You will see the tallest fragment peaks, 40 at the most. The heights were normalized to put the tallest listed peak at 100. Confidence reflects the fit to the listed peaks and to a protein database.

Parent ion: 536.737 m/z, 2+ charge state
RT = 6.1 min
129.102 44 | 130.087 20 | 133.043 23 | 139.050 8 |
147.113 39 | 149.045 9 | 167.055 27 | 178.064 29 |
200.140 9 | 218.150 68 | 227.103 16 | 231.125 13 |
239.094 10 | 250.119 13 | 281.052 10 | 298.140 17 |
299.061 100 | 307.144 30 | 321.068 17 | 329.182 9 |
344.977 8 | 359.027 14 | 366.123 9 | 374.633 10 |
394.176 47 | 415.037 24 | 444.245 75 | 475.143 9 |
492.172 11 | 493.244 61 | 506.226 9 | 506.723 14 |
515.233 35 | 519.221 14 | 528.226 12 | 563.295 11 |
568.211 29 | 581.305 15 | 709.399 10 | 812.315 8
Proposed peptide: [Carbamyl]-C[Carbamidomethyl]C[Carbamidomethyl]KHPEAK (55%) or C[Carbamidomethyl]C[Carbamidomethyl]K[Carbamyl]HPEAK (35%)
Positional isomers that this scan does not fully resolve.
Protein match: Albumin (ALB, P02768)
Fragment matches (best match): 444.245 y4+, 218.150 y2+, 129.102 y1-H2O+, 147.113 y1+, 133.043 immonium C(cam), 130.087 y1-NH3+, 298.140 internal PEA, 581.305 y5+, 528.226 precursor-NH3++, 563.295 y5-H2O+, 492.172 b3+, 709.399 y6+, 475.143 b3-NH3+, 200.140 y2-H2O+, 329.182 y3-H2O+

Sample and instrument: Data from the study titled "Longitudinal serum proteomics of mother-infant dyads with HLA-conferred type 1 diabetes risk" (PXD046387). The biological material was derived from Homo sapiens. Sample conditions: material: cord blood serum; clinical group: HLA-conferred type 1 diabetes risk; time: birth. Protease: trypsin. Tandem mass spectra were obtained on Q Exactive HF by means of HCD fragmentation.